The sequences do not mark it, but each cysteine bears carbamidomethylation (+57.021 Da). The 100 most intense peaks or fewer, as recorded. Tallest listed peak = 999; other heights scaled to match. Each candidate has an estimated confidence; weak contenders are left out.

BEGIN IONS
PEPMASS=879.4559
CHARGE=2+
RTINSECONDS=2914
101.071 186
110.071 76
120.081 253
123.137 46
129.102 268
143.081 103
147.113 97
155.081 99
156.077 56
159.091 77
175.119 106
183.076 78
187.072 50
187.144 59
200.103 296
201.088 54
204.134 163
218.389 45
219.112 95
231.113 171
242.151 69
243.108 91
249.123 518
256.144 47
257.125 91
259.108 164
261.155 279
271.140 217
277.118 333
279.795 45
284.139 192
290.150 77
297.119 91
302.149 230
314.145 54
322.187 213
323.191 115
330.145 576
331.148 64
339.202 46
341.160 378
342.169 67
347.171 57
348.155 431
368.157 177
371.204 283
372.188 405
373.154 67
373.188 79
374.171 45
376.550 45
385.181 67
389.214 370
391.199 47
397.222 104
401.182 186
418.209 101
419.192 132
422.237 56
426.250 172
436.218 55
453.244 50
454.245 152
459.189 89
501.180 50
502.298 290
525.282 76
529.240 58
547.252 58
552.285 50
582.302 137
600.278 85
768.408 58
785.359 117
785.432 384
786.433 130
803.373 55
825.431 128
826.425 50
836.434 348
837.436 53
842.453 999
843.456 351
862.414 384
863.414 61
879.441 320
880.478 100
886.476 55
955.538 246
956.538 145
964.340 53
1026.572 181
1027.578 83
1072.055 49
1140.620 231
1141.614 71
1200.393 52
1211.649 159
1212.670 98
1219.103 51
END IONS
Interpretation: Q[Deamidated]FAAQANAIGPWIQNK (99%)
PTMs: deamidation on Q1
Chemical formula: C80H120N22O23
Calculated monoisotopic mass: 1756.8897 Da
Matched intensity: 71%
Bonds covered: 13 of 15
Source protein: Alpha-actinin-2 (ACTN2, P35609)
Location: 641-656
Observed mass: 1756.897 Da
Peak annotations: 147.113 -> y1, 261.155 -> y2, 389.214 -> y3, 502.298 -> y4, 785.432 -> y6, 842.453 -> y7, 955.538 -> y8, 1026.572 -> y9, 1140.620 -> y10, 1211.649 -> y11, 277.118 -> b2, 348.155 -> b3, 419.192 -> b4, 547.252 -> b5, 803.373 -> b8, 129.102 -> y1-H2O, 371.204 -> y3-H2O, 372.188 -> y3-NH3, 768.408 -> y6-NH3, 825.431 -> y7-NH3, 259.108 -> b2-H2O, 330.145 -> b3-H2O, 401.182 -> b4-H2O, 529.240 -> b5-H2O, 600.278 -> b6-H2O, 785.359 -> b8-H2O, 249.123 -> a2, 391.199 -> a4, 143.081 -> internal AA, 155.081 -> internal GP, 200.103 -> internal AQ, 219.112 -> internal FA, 242.151 -> internal IQ, 243.108 -> internal QN, 256.144 -> internal PW-CO, 257.125 -> internal ANA, 271.140 -> internal AAQ, 284.139 -> internal PW, 290.150 -> internal FAA, 314.145 -> internal QAN, 339.202 -> internal AIGP, 341.160 -> internal GPW, 385.181 -> internal AQAN, 397.222 -> internal PWI, 418.209 -> internal FAAQ, 454.245 -> internal IGPW, 525.282 -> internal PWIQ, 101.071 -> Imm-Q, 120.081 -> Imm-F, 159.091 -> Imm-W, 331.148 -> b3-H2O isotope, 373.188 -> y3-NH3 isotope, 786.433 -> y6 isotope, 843.456 -> y7 isotope, 956.538 -> y8 isotope, 1027.578 -> y9 isotope, 1141.614 -> y10 isotope

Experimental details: Species of origin: Homo sapiens. Recorded for this sample: clinical group: histologically normal; time: adult; material: esophagus; extract: basic reversed-phase peptide fractionation; method: basic reversed-phase fractionation, LTQ Orbitrap Velos; fraction: 16. Proteins were digested with trypsin. Fragmented by HCD.